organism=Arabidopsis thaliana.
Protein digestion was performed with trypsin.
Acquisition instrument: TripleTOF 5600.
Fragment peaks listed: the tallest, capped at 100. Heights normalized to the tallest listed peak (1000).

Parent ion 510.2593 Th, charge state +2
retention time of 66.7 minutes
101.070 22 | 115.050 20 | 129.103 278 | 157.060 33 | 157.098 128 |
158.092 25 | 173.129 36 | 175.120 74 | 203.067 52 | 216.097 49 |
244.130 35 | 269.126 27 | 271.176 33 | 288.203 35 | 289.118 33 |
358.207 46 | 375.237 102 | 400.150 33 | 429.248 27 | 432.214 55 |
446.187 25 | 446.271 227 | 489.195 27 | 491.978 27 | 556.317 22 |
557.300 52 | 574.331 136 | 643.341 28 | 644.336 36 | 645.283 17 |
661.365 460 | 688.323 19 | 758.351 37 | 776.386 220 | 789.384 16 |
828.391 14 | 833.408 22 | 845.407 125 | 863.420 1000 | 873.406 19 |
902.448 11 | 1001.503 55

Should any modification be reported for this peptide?
None.

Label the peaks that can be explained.
175.120: y1 +R, 288.203: y2 +I, 375.237: y3 +S, 446.271: y4 +A, 574.331: y5 +Q, 661.365: y6 +S, 776.386: y7 +D, 863.420: y8 +S, 432.214: y8 2+, 157.098: b2 +GV, 244.130: b3 +S, 446.187: b5 +DS, 645.283: b7 +QA, 845.407: b9 +SI, 158.092: y1-NH3, 271.176: y2-NH3, 358.207: y3-NH3, 429.248: y4-NH3, 556.317: y5-H2O, 557.300: y5-NH3, 643.341: y6-H2O, 644.336: y6-NH3, 129.103: a2, 203.067: int(SD), 216.097: int(SQ), 101.070: Q immonium

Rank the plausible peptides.
  GVSDSQASIR | 99%